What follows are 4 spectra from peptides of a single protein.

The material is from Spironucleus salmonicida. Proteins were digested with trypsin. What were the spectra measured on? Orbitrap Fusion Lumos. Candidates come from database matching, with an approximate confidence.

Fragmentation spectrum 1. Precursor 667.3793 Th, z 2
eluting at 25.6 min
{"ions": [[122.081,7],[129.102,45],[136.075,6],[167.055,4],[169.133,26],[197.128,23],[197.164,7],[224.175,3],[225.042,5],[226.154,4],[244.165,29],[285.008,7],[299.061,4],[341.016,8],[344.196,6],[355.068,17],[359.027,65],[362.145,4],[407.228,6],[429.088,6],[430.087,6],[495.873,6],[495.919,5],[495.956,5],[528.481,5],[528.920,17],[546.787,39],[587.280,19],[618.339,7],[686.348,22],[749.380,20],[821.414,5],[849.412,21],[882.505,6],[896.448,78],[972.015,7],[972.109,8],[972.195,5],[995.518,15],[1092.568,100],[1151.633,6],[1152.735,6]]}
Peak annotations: 129.102 [y1-18]; 136.075 [imm(Y)]; 169.133 [internal-PV-28]; 197.128 [internal-PV]; 224.175 [b2-18]; 226.154 [y2-18]; 244.165 [y2]; 344.196 [internal-PVF]; 407.228 [y3]; 546.787 [y10^2]; 587.280 [internal-PVFGGE]; 749.380 [y7]; 896.448 [y8]; 995.518 [y9]; 1092.568 [y10]
First choice: KIPVFGGEVYPK
Estimated confidence: 99%

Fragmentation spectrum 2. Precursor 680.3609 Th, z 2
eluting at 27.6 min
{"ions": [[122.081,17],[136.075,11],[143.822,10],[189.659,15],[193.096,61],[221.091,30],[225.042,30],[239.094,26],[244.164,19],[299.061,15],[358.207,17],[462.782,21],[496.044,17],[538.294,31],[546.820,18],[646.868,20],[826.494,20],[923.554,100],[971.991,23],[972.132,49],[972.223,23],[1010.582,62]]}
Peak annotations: 136.075 [imm(Y)]; 193.096 [a2]; 221.091 [b2]; 244.164 [y2]; 358.207 [y3]; 826.494 [y7]; 923.554 [y8]; 1010.582 [y9]
First choice: GYESPELLLNPK
Estimated confidence: 99%

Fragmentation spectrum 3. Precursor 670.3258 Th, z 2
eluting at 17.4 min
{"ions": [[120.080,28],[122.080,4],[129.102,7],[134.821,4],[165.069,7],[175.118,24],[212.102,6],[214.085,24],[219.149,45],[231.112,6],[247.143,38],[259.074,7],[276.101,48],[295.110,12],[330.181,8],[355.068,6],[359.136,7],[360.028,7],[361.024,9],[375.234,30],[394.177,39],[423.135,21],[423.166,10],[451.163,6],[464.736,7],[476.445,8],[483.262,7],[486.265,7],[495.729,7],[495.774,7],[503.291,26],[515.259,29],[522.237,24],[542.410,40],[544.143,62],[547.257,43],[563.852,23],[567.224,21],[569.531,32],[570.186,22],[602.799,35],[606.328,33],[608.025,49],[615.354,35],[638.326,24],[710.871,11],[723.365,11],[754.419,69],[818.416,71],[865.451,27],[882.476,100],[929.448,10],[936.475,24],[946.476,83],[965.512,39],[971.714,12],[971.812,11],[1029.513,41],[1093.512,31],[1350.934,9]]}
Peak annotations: 120.080 [imm(F)]; 175.118 [y1]; 219.149 [a2]; 247.143 [b2]; 330.181 [b3-64]; 375.234 [y3]; 394.177 [b3]; 423.135 [internal-M(ox)QM(ox)]; 423.166 [internal-FM(ox)Q]; 464.736 [y8-18^2]; 486.265 [y4-17]; 503.291 [y4]; 515.259 [y9-64^2]; 522.237 [b4]; 547.257 [y9^2]; 638.326 [prec-64^2]; 754.419 [y7-64]; 818.416 [y7]; 882.476 [y8-64]; 929.448 [y8-17]; 946.476 [y8]; 1029.513 [y9-64]; 1093.512 [y9]
First choice: VFM(ox)QM(ox)PAQTVR
Estimated confidence: 98%

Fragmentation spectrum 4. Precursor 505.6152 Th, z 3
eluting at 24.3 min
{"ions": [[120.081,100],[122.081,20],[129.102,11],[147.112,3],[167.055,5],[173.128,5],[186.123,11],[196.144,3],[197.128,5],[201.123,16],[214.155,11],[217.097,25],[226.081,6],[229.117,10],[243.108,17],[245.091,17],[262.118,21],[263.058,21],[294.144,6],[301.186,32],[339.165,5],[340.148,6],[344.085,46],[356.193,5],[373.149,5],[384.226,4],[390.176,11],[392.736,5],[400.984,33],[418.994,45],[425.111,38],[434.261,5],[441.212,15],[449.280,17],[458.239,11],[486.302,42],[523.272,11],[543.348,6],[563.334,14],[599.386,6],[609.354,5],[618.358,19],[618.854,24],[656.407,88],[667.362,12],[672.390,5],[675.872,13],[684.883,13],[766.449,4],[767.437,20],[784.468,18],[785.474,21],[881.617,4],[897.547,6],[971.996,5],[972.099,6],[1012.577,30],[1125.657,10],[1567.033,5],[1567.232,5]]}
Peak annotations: 120.081 [imm(F)]; 129.102 [y1-18]; 147.112 [y1]; 186.123 [internal-GK]; 201.123 [internal-ID-28]; 229.117 [internal-ID]; 243.108 [internal-NQ]; 245.091 [b2-17]; 262.118 [b2]; 301.186 [y3]; 356.193 [internal-NQI]; 373.149 [b3-17]; 384.226 [y8-17^2]; 390.176 [b3]; 392.736 [y8^2]; 449.280 [y9^2]; 486.302 [y5]; 563.334 [y11^2]; 599.386 [y6]; 618.358 [y12-18^2]; 618.854 [y12-17^2]; 656.407 [y7]; 767.437 [y8-17]; 784.468 [y8]; 897.547 [y9]; 1012.577 [y10]; 1125.657 [y11]
First choice: FNQIDLQGIGKGPK
Estimated confidence: 99%

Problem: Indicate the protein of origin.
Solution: Radial spokehead-like protein (SS50377_16655, V6LH27).

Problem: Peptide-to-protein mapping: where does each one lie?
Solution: KIPVFGGEVYPK (305-316), VFMQMPAQTVR (403-413), GYESPELLLNPK (532-543), FNQIDLQGIGKGPK (759-772).

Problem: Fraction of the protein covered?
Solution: The coverage comes to 49 of 874 residues, or 6%.